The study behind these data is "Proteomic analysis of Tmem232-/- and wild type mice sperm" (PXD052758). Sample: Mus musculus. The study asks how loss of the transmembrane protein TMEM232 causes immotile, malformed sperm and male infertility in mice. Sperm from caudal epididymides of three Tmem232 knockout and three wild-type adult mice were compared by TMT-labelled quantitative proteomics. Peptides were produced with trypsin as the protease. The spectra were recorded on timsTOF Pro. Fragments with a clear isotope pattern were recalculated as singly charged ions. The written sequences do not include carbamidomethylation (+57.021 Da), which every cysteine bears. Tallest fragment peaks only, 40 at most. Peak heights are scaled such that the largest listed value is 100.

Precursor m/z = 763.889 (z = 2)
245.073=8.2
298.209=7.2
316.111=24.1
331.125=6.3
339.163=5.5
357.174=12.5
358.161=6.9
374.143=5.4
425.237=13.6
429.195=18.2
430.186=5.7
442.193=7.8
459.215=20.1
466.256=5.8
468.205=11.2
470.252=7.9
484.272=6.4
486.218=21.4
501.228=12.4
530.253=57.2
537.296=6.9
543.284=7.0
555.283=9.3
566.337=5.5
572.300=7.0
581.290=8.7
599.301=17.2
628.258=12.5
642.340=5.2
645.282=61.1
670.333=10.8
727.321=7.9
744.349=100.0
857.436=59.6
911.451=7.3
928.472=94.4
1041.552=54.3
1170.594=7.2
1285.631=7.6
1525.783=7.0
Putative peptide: GLADELALVDADT(-18.01)NK
Probability correct: 55%
Other possibilities: GLADELALVDAD(-18.01)TNK (35%)
Same sequence; the site is what is uncertain.
Neutral mass: 1525.763 Da
Fragment assignments (top candidate): 245.073 [internal DE] | 298.209 [internal LAL] | 316.111 [internal ADE] | 339.163 [b4-H2O] | 357.174 [b4] | 358.161 [internal DEL] | 429.195 [internal LADE] | 442.193 [y4-NH3] | 459.215 [y4] | 468.205 [b5-H2O] | 486.218 [b5] | 530.253 [y5] | 581.290 [b6-H2O] | 599.301 [b6] | 628.258 [y6-NH3] | 642.340 [a7] | 645.282 [y6] | 670.333 [b7] | 727.321 [y7-NH3] | 744.349 [y7] | 857.436 [y8] | 911.451 [y9-NH3] | 928.472 [y9] | 1041.552 [y10] | 1170.594 [y11] | 1285.631 [y12]